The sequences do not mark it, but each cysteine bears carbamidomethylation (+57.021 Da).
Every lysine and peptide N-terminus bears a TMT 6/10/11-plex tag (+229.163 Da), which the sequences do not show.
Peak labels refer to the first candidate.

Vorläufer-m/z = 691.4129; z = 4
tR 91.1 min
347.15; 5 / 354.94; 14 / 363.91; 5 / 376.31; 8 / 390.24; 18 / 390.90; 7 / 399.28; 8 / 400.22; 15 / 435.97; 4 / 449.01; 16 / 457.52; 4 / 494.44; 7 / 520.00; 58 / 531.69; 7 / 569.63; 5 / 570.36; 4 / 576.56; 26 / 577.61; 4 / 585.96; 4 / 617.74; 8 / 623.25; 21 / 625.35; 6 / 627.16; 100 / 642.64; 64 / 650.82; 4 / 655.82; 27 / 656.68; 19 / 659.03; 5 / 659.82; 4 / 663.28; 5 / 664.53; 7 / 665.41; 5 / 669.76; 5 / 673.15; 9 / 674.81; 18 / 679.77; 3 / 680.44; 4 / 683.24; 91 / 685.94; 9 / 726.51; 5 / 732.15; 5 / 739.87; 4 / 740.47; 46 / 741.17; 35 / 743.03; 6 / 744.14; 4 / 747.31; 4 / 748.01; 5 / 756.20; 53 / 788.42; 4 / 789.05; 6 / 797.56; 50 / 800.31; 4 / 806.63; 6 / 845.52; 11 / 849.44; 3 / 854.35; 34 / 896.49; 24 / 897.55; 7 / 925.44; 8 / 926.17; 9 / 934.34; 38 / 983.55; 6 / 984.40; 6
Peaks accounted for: y_7++ 627.16, b_10++ 642.64, y_5++ 520.00, b_12++ or y_16+++ 756.20, y_9++ 740.47, y_12++ 934.34, y_11++ 854.35, y_6++ 576.56, b_7 896.49, y_12+++ 623.25, b_7++ 449.01, b_2 400.22, y_11-NH3++ or y_11-H2O++ 845.52, b_6++ 399.28, y_1 376.31, b_7 13C 897.55, y_13++ 983.55, b_4 625.35, b_5 726.51
Rank 1: GLPQTAVCNLNITLPAHKK 0.99
Modified residues: only the fixed ones | Formula: C115[13C]12H215N30[15N]3O32S | Calculated monoisotopic mass: 2761.6245 Da | Share of listed intensity explained: 54% | Bond coverage: 11 of 18 | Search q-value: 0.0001 | Protein match: Ankyrin-3 (Ank3, G5E8K5) | Species: Mus musculus | Order not fixed by the main ion series: G1-L2, P3-Q4, N9-L10, N11-I12, P15-K18

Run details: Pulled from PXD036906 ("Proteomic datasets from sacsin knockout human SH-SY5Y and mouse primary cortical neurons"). The sample was sourced from Mus musculus. The proteins were cleaved with trypsin. Fragmentation | CID. Fragment m/z values are accurate only to about 0.5.